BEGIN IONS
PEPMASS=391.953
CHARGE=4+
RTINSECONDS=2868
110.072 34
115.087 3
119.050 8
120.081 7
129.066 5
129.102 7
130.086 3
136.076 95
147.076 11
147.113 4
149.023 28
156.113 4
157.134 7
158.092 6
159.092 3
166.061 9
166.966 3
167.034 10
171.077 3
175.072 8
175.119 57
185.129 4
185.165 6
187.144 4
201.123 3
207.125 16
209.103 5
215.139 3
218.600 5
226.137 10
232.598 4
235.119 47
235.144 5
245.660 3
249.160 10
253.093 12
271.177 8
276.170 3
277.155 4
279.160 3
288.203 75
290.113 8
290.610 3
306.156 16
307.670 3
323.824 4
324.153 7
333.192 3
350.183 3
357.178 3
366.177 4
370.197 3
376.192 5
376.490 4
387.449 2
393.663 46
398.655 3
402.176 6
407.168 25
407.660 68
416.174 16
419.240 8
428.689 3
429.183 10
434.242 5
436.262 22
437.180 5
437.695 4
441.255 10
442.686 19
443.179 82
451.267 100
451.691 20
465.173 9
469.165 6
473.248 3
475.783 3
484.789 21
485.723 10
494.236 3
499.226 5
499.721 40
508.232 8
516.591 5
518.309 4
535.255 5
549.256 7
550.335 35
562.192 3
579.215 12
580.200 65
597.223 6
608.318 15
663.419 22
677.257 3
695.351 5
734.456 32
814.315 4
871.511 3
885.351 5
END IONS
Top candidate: QSEHDPHALVYIR
How sure: 99%
Mods: none | Elemental formula: C69H105N21O21 | Monoisotopic mass: 1563.7794 Da | Matched intensity: 77% | Bonds covered: 8 of 12 | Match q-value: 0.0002 | Organism: Pristionchus pacificus
Fragment matches: y3 at 451.27 | Y immonium at 136.08 | b8-17^2+ at 443.18 | y2 at 288.20 | b7-17^2+ at 407.66 | b5-17 at 580.20 | y1 at 175.12 | PH internal at 235.12 | b9-17^2+ at 499.72 | y4 at 550.34 | H immonium at 110.07 | y6 at 734.46 | b7-18^2+ at 407.17 | y7^2+ at 436.26 | y5 at 663.42 | y8^2+ at 484.79 | b8^2+ at 451.69 | b8-18^2+ at 442.69 | PH-28 internal at 207.13 | b7^2+ at 416.17 | PHA internal at 306.16 | b5-18 at 579.22 | HD internal at 253.09 | YI-28 internal at 249.16 | y3^2+ at 226.14 | b4-17 at 465.17 | b5-18^2+ at 290.11 | b9^2+ at 508.23 | y2-17 at 271.18 | PHAL internal at 419.24 | b10-17^2+ at 549.26 | AL-28 internal at 157.13 | y1-17 at 158.09 | b5 at 597.22 | SEHD internal at 469.17 | y3-17 at 434.24 | b8-17 at 885.35 | HA internal at 209.10 | b9-18^2+ at 499.23 | AL internal at 185.13 | b7-17 at 814.32 | b4-18^2+ at 232.60 | PHALV internal at 518.31 | YI internal at 277.16 | y7 at 871.51 | b6-17 at 677.26 | precursor-18^4+ at 387.45

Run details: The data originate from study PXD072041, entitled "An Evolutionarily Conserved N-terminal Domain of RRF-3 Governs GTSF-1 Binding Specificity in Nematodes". The study's record names Caenorhabditis briggsae and Pristionchus pacificus. Gravid adult lysate immunoprecipitation; short SDS-PAGE run, in-gel trypsin digestion, StageTip desalting; nano-LC C18 94 min gradient on Q Exactive Plus, top 10 data-dependent acquisition, label-free quantification with MaxQuant. Peptides were generated by digestion with trypsin. Fragment spectra were generated by HCD and measured on Q Exactive Plus.